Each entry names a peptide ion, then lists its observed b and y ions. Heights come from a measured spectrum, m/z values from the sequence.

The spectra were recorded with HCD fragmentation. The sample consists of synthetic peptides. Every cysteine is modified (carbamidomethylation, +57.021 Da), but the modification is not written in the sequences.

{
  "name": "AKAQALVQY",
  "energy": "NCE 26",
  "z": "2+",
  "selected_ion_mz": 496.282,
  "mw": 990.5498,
  "mz_array": [182.0812, 200.1394, 235.6397, 271.1765, 292.1818, 310.1397, 341.7159, 399.2350, 405.7452, 409.2082, 470.2722, 522.2922, 583.3562, 593.3293, 682.4246, 721.3879, 810.4832, 920.5200],
  "intensity_array": [98, 10, 1, 3, 14, 49, 22, 15, 9, 14, 19, 3, 87, 3, 100, 1, 49, 1],
  "ann": ["y1", "b2", "b5 2+", "b3", "b6 2+", "y2", "b7 2+", "b4", "b8 2+", "y3", "b5", "y4", "b6", "y5", "b7", "y6", "b8", "y8"]
}

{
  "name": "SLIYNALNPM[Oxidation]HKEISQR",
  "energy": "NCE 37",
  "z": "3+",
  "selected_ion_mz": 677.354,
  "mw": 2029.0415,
  "mz_array": [175.1190, 201.1234, 314.2074, 390.2096, 449.2487, 477.2708, 503.2936, 571.2928, 628.3142, 632.3362, 684.8563, 720.3748, 760.4312, 777.3963, 858.9279, 897.4901, 1141.5782, 1255.6212],
  "intensity_array": [31, 100, 18, 18, 21, 9, 21, 39, 9, 31, 7, 14, 27, 14, 9, 35, 26, 9],
  "ann": ["y1", "b2", "b3", "y3", "y7 2+", "b4", "y4", "y9 2+", "y10 2+", "y5", "y11 2+", "y12 2+", "y6", "y13 2+", "y14 2+", "y7", "y9", "y10"]
}

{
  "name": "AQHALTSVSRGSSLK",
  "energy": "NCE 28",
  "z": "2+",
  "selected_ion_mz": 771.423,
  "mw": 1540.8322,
  "mz_array": [147.1128, 337.1619, 408.1990, 521.2831, 641.8286, 671.8755, 698.3706, 735.9048, 920.5160, 1021.5637, 1134.6477, 1205.6848],
  "intensity_array": [11, 32, 36, 16, 11, 100, 13, 8, 16, 33, 33, 30],
  "ann": ["y1", "b3", "b4", "b5", "b13 2+", "y13 2+", "b14 2+", "y14 2+", "y9", "y10", "y11", "y12"]
}

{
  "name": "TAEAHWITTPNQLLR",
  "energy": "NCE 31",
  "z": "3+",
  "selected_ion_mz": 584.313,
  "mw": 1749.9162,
  "mz_array": [173.0921, 175.1190, 288.2030, 370.7243, 401.2871, 421.2481, 510.2307, 529.3456, 643.3886, 696.3100, 740.4413, 789.9230, 809.3940, 841.4890, 910.4418, 942.5367, 1011.4894, 1055.6207, 1241.7001],
  "intensity_array": [20, 15, 9, 64, 11, 2, 14, 19, 29, 28, 100, 3, 17, 13, 9, 18, 3, 9, 4],
  "ann": ["b2", "y1", "y2", "y6 2+", "y3", "y7 2+", "b5", "y4", "y5", "b6", "y6", "y13 2+", "b7", "y7", "b8", "y8", "b9", "y9", "y10"]
}

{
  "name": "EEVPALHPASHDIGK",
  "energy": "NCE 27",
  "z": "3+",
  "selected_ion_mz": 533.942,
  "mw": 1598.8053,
  "mz_array": [147.1128, 204.1343, 259.0925, 317.2183, 358.1609, 412.7167, 432.2453, 481.2462, 537.7881, 573.3067, 621.8331, 656.3362, 671.3673, 727.3734, 735.8886, 824.4261, 961.4850],
  "intensity_array": [1, 3, 16, 6, 2, 5, 1, 6, 4, 8, 100, 2, 11, 2, 1, 19, 3],
  "ann": ["y1", "y2", "b2", "y3", "b3", "y8 2+", "y4", "y9 2+", "y10 2+", "y11 2+", "y12 2+", "y6", "y13 2+", "y7", "y14 2+", "y8", "y9"]
}

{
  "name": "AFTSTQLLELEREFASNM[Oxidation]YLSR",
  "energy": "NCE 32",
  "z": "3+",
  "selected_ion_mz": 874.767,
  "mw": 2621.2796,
  "mz_array": [175.1190, 219.1128, 262.1510, 320.1605, 407.1925, 538.2984, 695.3326, 759.8539, 799.3767, 816.3959, 880.9172, 886.4088, 937.4593, 957.4459, 994.0013, 1058.0306, 1108.5544, 1152.0704, 1389.7373],
  "intensity_array": [18, 6, 8, 32, 13, 8, 19, 20, 13, 48, 65, 16, 88, 16, 65, 37, 49, 100, 18],
  "ann": ["y1", "b2", "y2", "b3", "b4", "y4", "y11 2+", "y12 2+", "y6", "y13 2+", "y14 2+", "y7", "y15 2+", "y8", "y16 2+", "y17 2+", "y18 2+", "y19 2+", "b12"]
}